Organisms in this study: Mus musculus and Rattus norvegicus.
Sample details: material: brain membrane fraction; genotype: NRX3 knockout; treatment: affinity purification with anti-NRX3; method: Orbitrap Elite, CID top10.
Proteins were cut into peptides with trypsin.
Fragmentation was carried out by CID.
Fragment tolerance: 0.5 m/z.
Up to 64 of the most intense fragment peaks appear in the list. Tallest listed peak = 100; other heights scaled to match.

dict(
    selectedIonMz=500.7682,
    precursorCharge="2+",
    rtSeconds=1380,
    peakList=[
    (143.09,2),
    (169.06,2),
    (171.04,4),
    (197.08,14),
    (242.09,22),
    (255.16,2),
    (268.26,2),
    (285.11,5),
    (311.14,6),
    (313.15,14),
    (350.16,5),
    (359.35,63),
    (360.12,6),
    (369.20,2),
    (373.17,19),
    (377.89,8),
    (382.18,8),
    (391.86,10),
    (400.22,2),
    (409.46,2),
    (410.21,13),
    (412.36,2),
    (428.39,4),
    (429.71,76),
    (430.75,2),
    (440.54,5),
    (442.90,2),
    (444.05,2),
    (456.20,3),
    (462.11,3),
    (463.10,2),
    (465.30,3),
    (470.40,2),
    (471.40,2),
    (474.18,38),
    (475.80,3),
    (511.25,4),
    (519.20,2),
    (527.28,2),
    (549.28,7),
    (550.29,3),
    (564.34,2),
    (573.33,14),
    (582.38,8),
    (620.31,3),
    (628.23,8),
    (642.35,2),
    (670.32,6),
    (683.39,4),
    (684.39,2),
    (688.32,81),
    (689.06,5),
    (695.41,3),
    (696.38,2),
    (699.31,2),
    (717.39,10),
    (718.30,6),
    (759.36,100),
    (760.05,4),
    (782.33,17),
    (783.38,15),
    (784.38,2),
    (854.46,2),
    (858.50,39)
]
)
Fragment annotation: y3 at 373.17; y4 at 474.18; y5 at 573.33; y6 at 688.32; y7 at 759.36; y8 at 858.50; y8²⁺ at 429.71; y9²⁺ at 465.30; b2 at 143.09; b3 at 242.09; b4 at 313.15; b6 at 527.28; b7 at 628.23; b9 at 854.46; y6-H2O at 670.32; b5-H2O at 410.21; a4 at 285.11
Peptide candidates:
1. AAVAS(+27.99)VTPEK (90%)
Chemical formula: C43H73N11O16; Calculated monoisotopic mass: 999.5237 Da; Error: -1.8 ppm; Measured neutral mass: 999.522 Da